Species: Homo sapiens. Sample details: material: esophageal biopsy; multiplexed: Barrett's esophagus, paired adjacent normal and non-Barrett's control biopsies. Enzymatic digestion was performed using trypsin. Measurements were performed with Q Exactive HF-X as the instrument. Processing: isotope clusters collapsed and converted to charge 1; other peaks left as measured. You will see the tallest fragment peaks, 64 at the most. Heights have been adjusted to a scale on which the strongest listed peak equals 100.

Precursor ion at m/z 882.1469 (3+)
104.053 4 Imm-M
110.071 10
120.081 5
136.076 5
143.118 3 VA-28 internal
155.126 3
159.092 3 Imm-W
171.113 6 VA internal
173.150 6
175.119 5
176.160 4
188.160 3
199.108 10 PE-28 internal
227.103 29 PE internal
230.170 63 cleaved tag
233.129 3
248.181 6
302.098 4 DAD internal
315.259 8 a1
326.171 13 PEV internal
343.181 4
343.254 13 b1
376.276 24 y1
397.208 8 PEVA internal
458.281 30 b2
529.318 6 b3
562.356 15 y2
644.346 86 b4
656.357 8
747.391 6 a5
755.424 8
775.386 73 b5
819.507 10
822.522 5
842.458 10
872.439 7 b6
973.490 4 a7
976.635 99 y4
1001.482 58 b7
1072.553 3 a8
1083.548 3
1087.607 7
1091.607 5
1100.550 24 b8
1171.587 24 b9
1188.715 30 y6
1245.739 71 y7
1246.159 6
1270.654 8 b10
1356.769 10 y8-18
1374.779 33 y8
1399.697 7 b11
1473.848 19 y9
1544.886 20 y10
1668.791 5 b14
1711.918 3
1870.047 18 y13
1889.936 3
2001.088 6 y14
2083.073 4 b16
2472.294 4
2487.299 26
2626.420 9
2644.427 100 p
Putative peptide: [TMT6plex]-LDADMPEVAVEGPN[Deamidated]GK[TMT6plex]WK[TMT6plex] [99%]
Molecular formula: C110[13C]12H193N24[15N]3O35S
Monoisotopic mass: 2643.4187 Da
Precursor mass error: +0.1 ppm
Share of listed intensity explained: 85%
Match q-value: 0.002
Protein match: Neuroblast differentiation-associated protein AHNAK (AHNAK, Q09666)
Protein's organism: Homo sapiens
Neutral mass: 2643.419 Da